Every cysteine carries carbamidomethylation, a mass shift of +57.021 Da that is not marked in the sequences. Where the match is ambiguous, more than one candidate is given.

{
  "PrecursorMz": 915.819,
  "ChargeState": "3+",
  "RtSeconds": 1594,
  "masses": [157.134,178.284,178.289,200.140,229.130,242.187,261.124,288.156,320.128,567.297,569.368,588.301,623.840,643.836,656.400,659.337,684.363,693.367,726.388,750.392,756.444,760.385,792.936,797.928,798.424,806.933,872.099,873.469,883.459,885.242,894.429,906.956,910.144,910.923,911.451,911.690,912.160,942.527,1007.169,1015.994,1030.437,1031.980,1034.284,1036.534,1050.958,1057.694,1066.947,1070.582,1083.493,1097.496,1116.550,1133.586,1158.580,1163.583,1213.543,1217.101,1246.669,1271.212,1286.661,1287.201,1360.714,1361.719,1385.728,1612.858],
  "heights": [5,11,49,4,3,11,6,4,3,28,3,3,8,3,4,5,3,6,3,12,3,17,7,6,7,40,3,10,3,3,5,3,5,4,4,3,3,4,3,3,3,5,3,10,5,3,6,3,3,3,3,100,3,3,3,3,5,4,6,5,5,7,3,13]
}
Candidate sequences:
* AKIE[Methyl]LSSAQQTDVNLPYITADATGPK: 0.85
Modified residues: methylation on E4
Formula: C120H197N31O42
Monoisotopic mass: 2744.4232 Da
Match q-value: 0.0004
Organism: Escherichia coli
Peak identities: [(588.301, "y6"), (659.337, "y7 +A"), (760.385, "y8 +T"), (873.469, "y9 +I"), (1036.534, "y10 +Y"), (1133.586, "y11 +P"), (567.297, "y11^2+"), (1246.669, "y12 +L"), (623.840, "y12^2+"), (1360.714, "y13 +N"), (200.140, "b2 +AK"), (569.368, "b5 +IE[Methyl]L"), (656.400, "b6 +S"), (942.527, "b9 +SAQ"), (1070.582, "b10 +Q"), (1286.661, "b12 +TD"), (643.836, "b12^2+"), (1385.728, "b13 +V"), (693.367, "b13^2+"), (750.392, "b14^2+ +N"), (1612.858, "b15 +L"), (806.933, "b15^2+"), (1116.550, "y11-NH3"), (684.363, "b13-H2O^2+"), (797.928, "b15-H2O^2+"), (798.424, "b15-NH3^2+"), (910.144, "precursor-NH3^3+"), (242.187, "int. KI"), (261.124, "int. PY"), (288.156, "int. LSS"), (1361.719, "y13 13C")]

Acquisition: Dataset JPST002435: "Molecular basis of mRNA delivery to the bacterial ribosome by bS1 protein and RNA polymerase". Biological source: Escherichia coli. Sample conditions: fraction: peptide SEC fraction 6. Protein cleavage by trypsin. Spectra from Orbitrap Fusion Lumos, fragmentation method HCD.